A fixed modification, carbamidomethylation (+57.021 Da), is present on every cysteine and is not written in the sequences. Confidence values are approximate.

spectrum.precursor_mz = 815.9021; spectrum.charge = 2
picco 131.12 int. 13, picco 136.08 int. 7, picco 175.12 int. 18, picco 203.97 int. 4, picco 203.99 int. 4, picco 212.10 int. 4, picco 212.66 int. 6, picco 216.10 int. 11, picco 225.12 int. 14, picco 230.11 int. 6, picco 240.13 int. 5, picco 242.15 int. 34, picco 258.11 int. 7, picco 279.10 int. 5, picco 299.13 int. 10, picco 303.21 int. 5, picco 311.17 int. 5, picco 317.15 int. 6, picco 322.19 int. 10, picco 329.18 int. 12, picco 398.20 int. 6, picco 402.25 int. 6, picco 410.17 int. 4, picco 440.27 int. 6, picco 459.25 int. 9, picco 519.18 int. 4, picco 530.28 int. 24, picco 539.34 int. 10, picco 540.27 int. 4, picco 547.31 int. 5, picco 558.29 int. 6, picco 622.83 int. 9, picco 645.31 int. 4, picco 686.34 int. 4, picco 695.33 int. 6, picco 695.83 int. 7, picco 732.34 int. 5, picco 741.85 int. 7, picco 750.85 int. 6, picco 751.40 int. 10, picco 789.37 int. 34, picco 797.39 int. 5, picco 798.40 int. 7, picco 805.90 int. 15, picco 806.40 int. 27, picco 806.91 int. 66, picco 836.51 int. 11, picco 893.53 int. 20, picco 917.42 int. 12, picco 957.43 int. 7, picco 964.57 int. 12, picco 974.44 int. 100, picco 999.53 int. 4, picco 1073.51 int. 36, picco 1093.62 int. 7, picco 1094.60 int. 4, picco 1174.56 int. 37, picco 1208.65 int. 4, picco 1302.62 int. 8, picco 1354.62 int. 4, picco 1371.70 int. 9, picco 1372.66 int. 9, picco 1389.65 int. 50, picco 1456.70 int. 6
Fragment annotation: y1 at 175.12, y2 at 322.19, y3 at 459.25, y4 at 530.28, y5 at 645.31, y6 at 732.34, y7 at 789.37, y8 at 917.42, y9 at 974.44, y10 at 1073.51, y11 at 1174.56, y12 at 1302.62, y13 at 1389.65, y13 2+ at 695.33, b2 at 242.15, b3 at 329.18, b5 at 558.29, b14 at 1456.70, y9-NH3 at 957.43, y14-NH3 2+ at 750.85, b2-NH3 at 225.12, b3-H2O at 311.17, b5-H2O at 540.27, internal-QT-H2O at 212.10, internal-QS at 216.10, internal-QT at 230.11, internal-SQT-H2O at 299.13, internal-SQT at 317.15, y13 2+ M+1 at 695.83
Sequence: IQSQTVGQGSDAHFR (confidence 99%)
Mods: none | Matched intensity: 60% | Bonds covered: 13 of 14 | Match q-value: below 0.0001 | From protein: Titin (Ttn, A2ASS6) | Organism: Mus musculus | Order not fixed by the main ion series: I1-Q2
Another precursor seems to contribute: QEYDEAGPSIVHRK (2+), giving b2 at 258.11, y2 at 303.21, y3 at 440.27, y4 at 539.34, y7 at 836.51, y8 at 893.53, y9 at 964.57, y10 at 1093.62, y12 at 1371.70

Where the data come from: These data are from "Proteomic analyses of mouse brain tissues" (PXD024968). Taxonomy: Mus musculus. Proteins were proteolysed with trypsin. Mass spectrometer: Q Exactive HF. Fragmentation method: HCD.